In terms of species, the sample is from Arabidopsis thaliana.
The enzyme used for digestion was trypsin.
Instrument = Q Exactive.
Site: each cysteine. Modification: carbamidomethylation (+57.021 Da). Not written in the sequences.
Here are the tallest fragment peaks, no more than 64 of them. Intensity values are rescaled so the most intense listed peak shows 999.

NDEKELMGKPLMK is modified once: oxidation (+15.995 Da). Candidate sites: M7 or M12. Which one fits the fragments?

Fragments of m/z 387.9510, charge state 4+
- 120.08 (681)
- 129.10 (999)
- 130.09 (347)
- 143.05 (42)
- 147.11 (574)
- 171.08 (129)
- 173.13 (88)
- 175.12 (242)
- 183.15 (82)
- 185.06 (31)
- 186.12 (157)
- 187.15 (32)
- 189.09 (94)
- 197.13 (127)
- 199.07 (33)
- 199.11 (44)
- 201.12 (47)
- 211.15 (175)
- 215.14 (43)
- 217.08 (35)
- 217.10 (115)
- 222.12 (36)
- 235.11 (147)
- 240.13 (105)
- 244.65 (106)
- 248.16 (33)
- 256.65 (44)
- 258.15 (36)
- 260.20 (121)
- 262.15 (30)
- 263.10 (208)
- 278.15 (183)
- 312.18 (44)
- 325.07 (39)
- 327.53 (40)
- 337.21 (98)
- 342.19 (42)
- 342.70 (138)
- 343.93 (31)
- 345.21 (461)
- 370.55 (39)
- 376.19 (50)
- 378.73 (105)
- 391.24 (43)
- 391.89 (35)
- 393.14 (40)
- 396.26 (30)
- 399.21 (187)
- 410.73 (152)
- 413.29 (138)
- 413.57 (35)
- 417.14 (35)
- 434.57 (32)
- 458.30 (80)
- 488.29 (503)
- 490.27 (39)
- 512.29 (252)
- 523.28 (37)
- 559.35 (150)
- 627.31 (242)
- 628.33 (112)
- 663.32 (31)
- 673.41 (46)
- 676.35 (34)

The ion evidence from y4^2 at 244.65, y2 at 278.15 and y4 at 488.29 matches a modified M7 and not a modification on M12. M7 is the site: NDEKELM[Oxidation]GKPLMK.

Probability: 0.99
Assigned peaks: 129.10 -> y1-18 | 147.11 -> y1 | 488.29 -> y4 | 130.09 -> y1-17 | 627.31 -> b11-18^2 | 278.15 -> y2 | 410.73 -> y7^2 | 235.11 -> b4-18^2 | 244.65 -> y4^2 | 378.73 -> y7-64^2 | 337.21 -> y6^2 | 673.41 -> y6 | 391.24 -> y3 | 342.19 -> int. PLM | 523.28 -> y9-17^2 | 396.26 -> int. GKPL